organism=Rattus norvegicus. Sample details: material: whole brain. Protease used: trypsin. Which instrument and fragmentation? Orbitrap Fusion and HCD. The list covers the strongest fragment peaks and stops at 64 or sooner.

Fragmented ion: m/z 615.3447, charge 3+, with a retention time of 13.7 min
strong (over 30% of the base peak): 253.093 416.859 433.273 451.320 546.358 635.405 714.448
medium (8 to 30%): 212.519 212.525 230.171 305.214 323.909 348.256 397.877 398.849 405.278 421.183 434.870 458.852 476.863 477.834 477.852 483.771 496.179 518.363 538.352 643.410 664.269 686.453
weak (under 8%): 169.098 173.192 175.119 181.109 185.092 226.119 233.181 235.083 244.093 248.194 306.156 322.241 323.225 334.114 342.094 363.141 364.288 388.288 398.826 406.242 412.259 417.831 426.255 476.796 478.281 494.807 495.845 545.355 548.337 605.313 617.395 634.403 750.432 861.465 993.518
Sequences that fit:
1) [TMTpro]-QLPAHDQDPSK[TMTpro] - very strong
Modified residues: a TMTpro tag on the N-terminus and a TMTpro tag on K11
Precursor mass error: +2.0 ppm
Share of listed intensity explained: 63%
Bond coverage: 10 of 10
Observed mass: 1843.012 Da
Residues whose order the peaks leave open: none
Peak labels: 169.098 [internal PA] | 185.092 [internal PS] | 244.093 [internal DQ] | 253.093 [internal HD] | 305.214 [intact tag] | 306.156 [internal PAH] | 405.278 [a1] | 421.183 [internal PAHD] | 426.255 [b5^2] | 433.273 [b1] | 451.320 [y1] | 483.771 [b6^2] | 496.179 [internal HDQD] | 518.363 [a2] | 538.352 [y2] | 546.358 [b2] | 605.313 [b8^2] | 617.395 [y3-18] | 635.405 [y3] | 643.410 [b3] | 664.269 [internal PAHDQD] | 686.453 [a4] | 714.448 [b4] | 750.432 [y4] | 861.465 [y5-17] | 993.518 [y6]